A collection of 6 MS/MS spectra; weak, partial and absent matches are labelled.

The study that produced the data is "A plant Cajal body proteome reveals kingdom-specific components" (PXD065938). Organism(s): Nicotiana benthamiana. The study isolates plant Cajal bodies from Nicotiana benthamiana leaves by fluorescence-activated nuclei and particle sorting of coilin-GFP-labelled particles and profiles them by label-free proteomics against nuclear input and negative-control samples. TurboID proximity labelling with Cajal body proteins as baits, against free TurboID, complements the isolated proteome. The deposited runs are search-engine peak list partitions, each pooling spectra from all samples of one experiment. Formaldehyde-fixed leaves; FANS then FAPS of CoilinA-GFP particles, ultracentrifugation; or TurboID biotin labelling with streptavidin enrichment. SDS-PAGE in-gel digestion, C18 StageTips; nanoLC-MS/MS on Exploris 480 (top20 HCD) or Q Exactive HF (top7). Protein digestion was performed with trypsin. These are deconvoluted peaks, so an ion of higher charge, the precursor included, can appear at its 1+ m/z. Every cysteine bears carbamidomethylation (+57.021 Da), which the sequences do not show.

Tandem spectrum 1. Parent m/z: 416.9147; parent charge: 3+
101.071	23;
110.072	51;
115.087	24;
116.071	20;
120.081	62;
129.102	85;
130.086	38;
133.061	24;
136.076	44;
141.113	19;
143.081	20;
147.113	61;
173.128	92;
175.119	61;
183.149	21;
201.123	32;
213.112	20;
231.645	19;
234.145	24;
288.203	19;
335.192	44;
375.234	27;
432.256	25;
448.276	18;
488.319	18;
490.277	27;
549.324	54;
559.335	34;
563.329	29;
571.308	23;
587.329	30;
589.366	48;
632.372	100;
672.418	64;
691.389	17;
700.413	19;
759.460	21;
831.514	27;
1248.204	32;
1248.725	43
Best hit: RK[Acetyl]YPLTITSK (prob. 0.45); or [Acetyl]-RKYPLTITSK (prob. 0.35)
The doubt is over which residue is modified.
Observed mass: 1247.722 Da
Identified fragments (best match): 129.102 y1-H2O; 672.418 a5; 147.113 y1; 549.324 y5; 136.076 imm Y; 335.192 y3; 1248.725 p; 130.086 y1-NH3; 559.335 a4; 587.329 b4; 490.277 b3; 234.145 y2; 759.460 y7; 700.413 b5; 448.276 y4

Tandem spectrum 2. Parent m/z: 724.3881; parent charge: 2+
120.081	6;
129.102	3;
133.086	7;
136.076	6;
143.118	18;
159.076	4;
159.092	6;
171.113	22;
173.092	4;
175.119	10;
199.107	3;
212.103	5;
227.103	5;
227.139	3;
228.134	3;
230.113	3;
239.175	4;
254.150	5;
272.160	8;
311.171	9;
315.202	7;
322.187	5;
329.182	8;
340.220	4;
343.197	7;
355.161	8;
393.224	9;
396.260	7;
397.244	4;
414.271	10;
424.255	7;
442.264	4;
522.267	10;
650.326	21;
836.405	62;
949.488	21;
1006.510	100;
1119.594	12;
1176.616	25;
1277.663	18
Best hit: VATGLGLWQEAFR (prob. 0.75)
Observed mass: 1446.762 Da
Identified fragments: 1006.510 y8; 836.405 y6; 1176.616 y10; 171.113 b2; 650.326 y5; 949.488 y7; 1277.663 y11; 143.118 a2; 1119.594 y9; 522.267 y4; 175.119 y1; 414.271 a5; 311.171 b4-H2O; 393.224 y3; 329.182 b4; 272.160 b3; 343.197 int(ATGL); 424.255 b5-H2O; 120.081 imm F; 159.092 imm W; 212.103 int(ATG-H2O); 254.150 b3-H2O; 322.187 y2; 442.264 b5; 173.092 int(AT); 159.076 int(TG); 228.134 int(GLG); 230.113 int(ATG)

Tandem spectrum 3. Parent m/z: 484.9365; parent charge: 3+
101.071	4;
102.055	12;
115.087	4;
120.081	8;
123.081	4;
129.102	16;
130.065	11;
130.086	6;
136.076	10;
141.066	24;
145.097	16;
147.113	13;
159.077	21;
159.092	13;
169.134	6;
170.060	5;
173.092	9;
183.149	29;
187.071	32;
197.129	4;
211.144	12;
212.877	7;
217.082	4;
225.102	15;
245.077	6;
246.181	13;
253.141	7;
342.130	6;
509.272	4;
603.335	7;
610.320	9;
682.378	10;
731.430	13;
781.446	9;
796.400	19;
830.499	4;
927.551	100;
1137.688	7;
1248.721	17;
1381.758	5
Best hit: ADEPIPTIAK[Acetyl]EVK (prob. 0.85)
Modifications: acetylation on K10
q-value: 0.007
Observed mass: 1451.788 Da
Identified fragments: 927.551 y8; 187.071 b2; 183.149 int(PI-CO); 159.077 a2; 1248.721 y11-H2O; 129.102 y1-H2O; 147.113 y1; 246.181 y2; 211.144 int(PI); 102.055 imm E; 682.378 y12-H2O²⁺; 1137.688 y10; 245.077 int(DE); 130.086 y1-NH3; 342.130 int(DEP); 1381.758 y12; 830.499 y7; 217.082 int(DE-CO)

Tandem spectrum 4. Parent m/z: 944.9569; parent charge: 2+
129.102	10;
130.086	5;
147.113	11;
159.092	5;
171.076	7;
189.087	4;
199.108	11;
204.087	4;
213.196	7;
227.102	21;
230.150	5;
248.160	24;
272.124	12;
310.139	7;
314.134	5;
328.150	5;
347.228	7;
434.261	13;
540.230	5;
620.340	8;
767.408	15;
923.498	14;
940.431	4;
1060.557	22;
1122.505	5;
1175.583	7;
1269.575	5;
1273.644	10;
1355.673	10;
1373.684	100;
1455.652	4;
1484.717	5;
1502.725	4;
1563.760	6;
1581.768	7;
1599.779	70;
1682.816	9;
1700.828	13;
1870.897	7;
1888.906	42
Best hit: TSTPEPTDHGVFWSVTK (prob. 0.75)
Observed mass: 1887.899 Da
Identified fragments: 1373.684 y12; 1599.779 y14; 1888.906 p; 248.160 y2; 1060.557 y9; 227.102 int(PE); 767.408 y6; 923.498 y8; 434.261 y4; 1700.828 y15; 272.124 b3-H2O; 199.108 int(TP); 147.113 y1; 129.102 y1-H2O; 1355.673 y12-H2O; 1682.816 y15-H2O; 620.340 y5; 1175.583 y10; 347.228 y3; 171.076 b2-H2O; 310.139 int(TPE-H2O); 1581.768 y14-H2O; 1269.575 b12; 1122.505 b11; 230.150 y2-H2O; 1484.717 y13-H2O; 540.230 int(PEPTD); 130.086 y1-NH3; 328.150 int(TPE); 314.134 int(PTD); 159.092 imm W; 189.087 b2; 1502.725 y13; 1455.652 b13

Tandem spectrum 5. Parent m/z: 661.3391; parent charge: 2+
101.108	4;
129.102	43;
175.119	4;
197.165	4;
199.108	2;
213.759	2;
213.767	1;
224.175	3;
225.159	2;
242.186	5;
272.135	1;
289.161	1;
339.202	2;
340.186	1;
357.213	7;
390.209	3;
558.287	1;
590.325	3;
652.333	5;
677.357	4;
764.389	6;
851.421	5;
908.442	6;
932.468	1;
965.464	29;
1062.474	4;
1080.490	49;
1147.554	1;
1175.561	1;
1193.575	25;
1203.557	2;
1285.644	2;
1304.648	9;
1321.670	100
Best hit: KLDGGSSSSLTNR (prob. 0.75)
Observed mass: 1320.664 Da
Identified fragments: 1321.670 p; 1080.490 y11; 965.464 y10; 1193.575 y12; 357.213 b3; 764.389 y7; 908.442 y9; 652.333 p-H2O²⁺; 851.421 y8; 242.186 b2; 677.357 y6; 175.119 y1; 1062.474 y11-H2O; 101.108 a1; 224.175 b2-H2O; 390.209 y3; 590.325 y5; 225.159 b2-NH3; 339.202 b3-H2O; 1175.561 y12-H2O; 558.287 b6; 340.186 b3-NH3; 932.468 b10; 289.161 y2; 1147.554 b12; 272.135 y2-NH3

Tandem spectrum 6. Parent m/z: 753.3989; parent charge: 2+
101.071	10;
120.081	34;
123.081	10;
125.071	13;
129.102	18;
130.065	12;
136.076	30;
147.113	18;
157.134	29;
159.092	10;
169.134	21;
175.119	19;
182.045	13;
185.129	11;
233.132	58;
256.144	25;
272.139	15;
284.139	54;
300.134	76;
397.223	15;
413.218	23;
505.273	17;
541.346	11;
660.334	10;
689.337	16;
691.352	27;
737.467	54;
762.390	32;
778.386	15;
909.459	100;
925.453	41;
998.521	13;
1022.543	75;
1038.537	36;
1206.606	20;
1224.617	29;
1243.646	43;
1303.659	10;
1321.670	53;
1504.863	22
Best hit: AIPW[Oxidation]IFAWTQTR (prob. 0.70)
Observed mass: 1504.783 Da
Identified fragments: 909.459 y7; 300.134 int(PW[Oxidation]); 1022.543 y8; 1321.670 y10; 120.081 imm F; 762.390 y6; 157.134 a2; 1224.617 y9; 691.352 y5; 413.218 int(IPW[Oxidation]); 1206.606 y9-H2O; 175.119 y1; 505.273 y4; 272.139 int(PW[Oxidation]-CO); 185.129 b2; 159.092 imm W; 1303.659 y10-H2O; 101.071 imm Q